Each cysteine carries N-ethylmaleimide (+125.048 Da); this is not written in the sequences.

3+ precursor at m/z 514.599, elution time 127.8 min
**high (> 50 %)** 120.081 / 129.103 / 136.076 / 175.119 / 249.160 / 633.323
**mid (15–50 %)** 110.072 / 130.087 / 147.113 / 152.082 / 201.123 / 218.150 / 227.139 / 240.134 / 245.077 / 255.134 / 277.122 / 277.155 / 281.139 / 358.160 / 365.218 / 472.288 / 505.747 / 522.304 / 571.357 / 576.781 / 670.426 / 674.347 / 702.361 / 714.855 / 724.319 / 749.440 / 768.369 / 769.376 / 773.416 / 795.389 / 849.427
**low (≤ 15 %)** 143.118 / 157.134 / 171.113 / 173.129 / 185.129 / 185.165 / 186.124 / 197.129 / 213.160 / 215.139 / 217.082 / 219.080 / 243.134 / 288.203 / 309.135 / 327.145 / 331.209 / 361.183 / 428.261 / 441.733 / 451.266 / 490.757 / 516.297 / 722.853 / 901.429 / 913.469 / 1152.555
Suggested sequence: IYLGDGKDSLDFAK
ID confidence: confident
Mods: none
Molecular formula: C70H108N16O23
Calculated mass: 1540.7773 Da
Backbone bonds with an ion: 8 of 13
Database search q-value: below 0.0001
Organism: Drosophila melanogaster
Stretches of unproven order: G4-D5, G6-K7, D8-D11
Fragment assignments: y1 (147.113) | y2 (218.150) | y3 (365.218) | y7 (795.389) | y9^2 (490.757) | y11 (1152.555) | y11^2 (576.781) | y12^2 (633.323) | y13^2 (714.855) | b2 (277.155) | y1-H2O (129.103) | y1-NH3 (130.087) | y2-NH3 (201.123) | a2 (249.160) | LG-CO internal (143.118) | LG internal (171.113) | GK internal (186.124) | imm F (120.081) | imm Y (136.076)

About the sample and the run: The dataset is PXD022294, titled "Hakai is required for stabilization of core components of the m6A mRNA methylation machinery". The sample comes from Drosophila melanogaster. Conditions of this sample: strain: S2R+; material: cells; genotype: control knockdown (lacZ dsRNA). Digest: trypsin. Instrument: Q Exactive Plus, HCD.